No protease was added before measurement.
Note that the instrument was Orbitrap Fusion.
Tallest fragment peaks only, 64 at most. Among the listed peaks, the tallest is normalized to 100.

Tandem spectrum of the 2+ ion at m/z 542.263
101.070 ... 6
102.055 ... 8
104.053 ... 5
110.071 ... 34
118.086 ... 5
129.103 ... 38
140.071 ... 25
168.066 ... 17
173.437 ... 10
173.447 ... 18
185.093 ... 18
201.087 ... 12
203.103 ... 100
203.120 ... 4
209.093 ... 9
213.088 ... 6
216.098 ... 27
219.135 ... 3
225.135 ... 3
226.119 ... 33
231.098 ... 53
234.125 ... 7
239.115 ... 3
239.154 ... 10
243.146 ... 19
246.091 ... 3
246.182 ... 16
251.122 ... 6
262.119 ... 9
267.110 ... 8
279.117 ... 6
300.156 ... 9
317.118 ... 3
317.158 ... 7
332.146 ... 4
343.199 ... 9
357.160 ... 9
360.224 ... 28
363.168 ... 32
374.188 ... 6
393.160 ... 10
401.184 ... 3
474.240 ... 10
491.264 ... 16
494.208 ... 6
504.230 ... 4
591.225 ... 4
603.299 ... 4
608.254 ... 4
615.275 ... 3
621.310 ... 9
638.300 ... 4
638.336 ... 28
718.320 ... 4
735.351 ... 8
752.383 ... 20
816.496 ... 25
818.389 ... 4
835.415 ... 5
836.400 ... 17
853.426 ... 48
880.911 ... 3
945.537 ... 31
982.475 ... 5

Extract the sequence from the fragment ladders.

The uncharged mass of the precursor at m/z 542.263 (2+) is 1082.511 Da.

Here is the y series, read from the C-terminus and starting from water plus a proton (19.018):
y1 118.086: +99.068 = V
y2 246.182: +128.096 = K
y3 360.224: +114.042 = N
y4 491.264: +131.040 = M
y5 638.336: +147.072 = F
y6 752.383: +114.047 = N
y7 853.426: +101.043 = T
y8 982.475: +129.049 = E
End of the y ladder to MH+: 101.04 = T

With a proton (1.007) as the starting point, the b ladder from the N-terminus reads:
b2 231.098: +230.091 = a gap that fits E + T, or M + V (order open)
b3 332.146: +101.048 = T

Result: TETNFMNKV, 1082.507 Da (calculated).

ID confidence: 0.99
Annotation: 102.06 imm. E; 104.05 imm. M; 118.09 y(1)+; 203.10 a(2)+; 213.09 b(2)-H2O+; 216.10 int TN; 231.10 b(2)+; 234.13 int NF-CO; 243.15 int NK; 246.09 int MN; 246.18 y(2)+; 251.12 int FM-CO; 262.12 int NF; 279.12 int FM; 332.15 b(3)+; 343.20 y(3)-NH3+; 360.22 y(3)+; 363.17 int TNF; 374.19 int MNK; 393.16 int NFM; 474.24 y(4)-NH3+; 491.26 y(4)+; 494.21 int TNFM; 621.31 y(5)-NH3+; 638.34 y(5)+; 735.35 y(6)-NH3+; 752.38 y(6)+; 835.42 y(7)-H2O+; 836.40 y(7)-NH3+; 853.43 y(7)+; 982.48 y(8)+